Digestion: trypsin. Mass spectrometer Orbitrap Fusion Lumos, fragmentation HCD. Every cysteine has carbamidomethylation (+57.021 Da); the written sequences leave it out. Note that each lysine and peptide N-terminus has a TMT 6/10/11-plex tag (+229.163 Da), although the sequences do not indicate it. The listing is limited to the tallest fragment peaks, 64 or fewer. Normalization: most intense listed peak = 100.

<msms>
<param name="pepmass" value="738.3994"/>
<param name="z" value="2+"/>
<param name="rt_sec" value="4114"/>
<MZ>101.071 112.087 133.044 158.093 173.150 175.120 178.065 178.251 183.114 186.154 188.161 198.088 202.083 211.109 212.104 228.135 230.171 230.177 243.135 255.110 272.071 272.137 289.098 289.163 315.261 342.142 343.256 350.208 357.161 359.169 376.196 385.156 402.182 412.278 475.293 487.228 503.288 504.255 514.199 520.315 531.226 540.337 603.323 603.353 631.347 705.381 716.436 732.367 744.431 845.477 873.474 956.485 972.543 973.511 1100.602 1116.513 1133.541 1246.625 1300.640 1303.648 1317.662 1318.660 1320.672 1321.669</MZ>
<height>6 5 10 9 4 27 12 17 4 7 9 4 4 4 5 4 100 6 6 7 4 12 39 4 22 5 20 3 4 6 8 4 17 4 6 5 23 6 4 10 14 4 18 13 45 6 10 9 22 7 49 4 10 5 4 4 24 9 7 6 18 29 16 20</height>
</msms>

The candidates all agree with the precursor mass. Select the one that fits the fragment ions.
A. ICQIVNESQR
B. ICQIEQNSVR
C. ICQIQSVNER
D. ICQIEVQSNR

Selected: D, ICQIEVQSNR.

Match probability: 0.99
Assignments:
ion	m/z
Imm-Q	101.07
Imm-R-NH3	112.09
Imm-C(cam)	133.04
y1-NH3	158.09
y1	175.12
int. SN	202.08
int. VQ	228.14
intact tag	230.17
int. IE	243.14
y2-NH3	272.14
int. CQ	289.10
y2	289.16
a1	315.26
b1	343.26
y3-NH3	359.17
y3	376.20
int. CQI	402.18
a2	475.29
y4-NH3	487.23
b2	503.29
y4	504.26
int. CQIE	531.23
y5	603.32
a3	603.35
b3	631.35
a4	716.44
y6	732.37
b4	744.43
a5	845.48
b5	873.47
y8-NH3	956.49
b6	972.54
y8	973.51
b7	1100.60
y9-NH3	1116.51
y9	1133.54